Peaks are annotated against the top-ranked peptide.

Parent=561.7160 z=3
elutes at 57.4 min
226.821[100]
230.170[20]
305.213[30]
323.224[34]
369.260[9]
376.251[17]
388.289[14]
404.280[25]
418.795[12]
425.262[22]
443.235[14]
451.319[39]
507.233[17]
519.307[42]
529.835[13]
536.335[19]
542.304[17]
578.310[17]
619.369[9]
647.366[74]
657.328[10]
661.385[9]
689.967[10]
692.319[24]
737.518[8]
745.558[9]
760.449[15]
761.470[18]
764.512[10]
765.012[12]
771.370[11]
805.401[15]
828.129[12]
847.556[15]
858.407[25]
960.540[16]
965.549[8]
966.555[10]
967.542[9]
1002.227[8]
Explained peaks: y1 at 451.32; y5 at 847.56; b1 at 737.52; b1^2 at 369.26; b2^2 at 418.80; intact tag at 305.21
Top candidate: [+304.2071]-K[+304.2071]VPIVSK[+304.2071]
Confidence: 0.70
Runners-up: nothing close

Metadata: Protease used: trypsin. What were the spectra measured on? Orbitrap Fusion Lumos.